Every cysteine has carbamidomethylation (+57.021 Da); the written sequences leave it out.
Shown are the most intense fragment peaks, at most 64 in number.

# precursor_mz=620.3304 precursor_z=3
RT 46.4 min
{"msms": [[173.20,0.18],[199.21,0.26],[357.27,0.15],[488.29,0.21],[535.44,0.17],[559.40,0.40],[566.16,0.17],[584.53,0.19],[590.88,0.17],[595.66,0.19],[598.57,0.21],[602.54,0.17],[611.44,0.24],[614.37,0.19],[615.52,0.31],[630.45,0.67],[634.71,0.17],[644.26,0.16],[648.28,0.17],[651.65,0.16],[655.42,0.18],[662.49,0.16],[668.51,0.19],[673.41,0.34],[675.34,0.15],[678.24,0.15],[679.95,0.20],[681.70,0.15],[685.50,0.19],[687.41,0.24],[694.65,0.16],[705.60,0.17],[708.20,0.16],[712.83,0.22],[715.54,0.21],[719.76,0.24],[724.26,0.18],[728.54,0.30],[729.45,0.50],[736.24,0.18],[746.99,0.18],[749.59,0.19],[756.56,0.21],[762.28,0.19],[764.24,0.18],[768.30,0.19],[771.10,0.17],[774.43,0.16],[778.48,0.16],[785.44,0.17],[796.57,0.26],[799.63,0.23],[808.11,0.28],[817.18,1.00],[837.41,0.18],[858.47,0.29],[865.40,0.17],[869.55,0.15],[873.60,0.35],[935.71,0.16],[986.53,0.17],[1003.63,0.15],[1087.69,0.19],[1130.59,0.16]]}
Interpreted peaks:
  817.18 y14++
  630.45 y6+
  729.45 y7+
  559.40 y5+
  873.60 y15++
  615.52 b10++
  858.47 y8+
  199.21 a2+
  488.29 y4+
  1087.69 y10+
  614.37 p-H2O+++
  566.16 b9++
  986.53 y9+
  644.26 b5+
  1130.59 b9+
  357.27 y3-H2O+
Best candidate: LLCQEKTQEVAALEAR
Assignment confidence: confident, 99%
Formula: C78H135N23O27S
Monoisotopic mass: 1857.9618 Da
Mass error: +4.0 ppm
Bond coverage: 10 of 15
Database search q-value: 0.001
Protein's organism: Pogona vitticeps
Neutral mass: 1857.969 Da
Stretches of unproven order: C3-E5, L13-R16

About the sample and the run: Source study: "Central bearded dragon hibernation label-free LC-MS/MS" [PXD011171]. Material from Pogona vitticeps was analysed. Protein cleavage by trypsin. Data were collected on Orbitrap Fusion Lumos. Fragment tolerance: 0.5 m/z.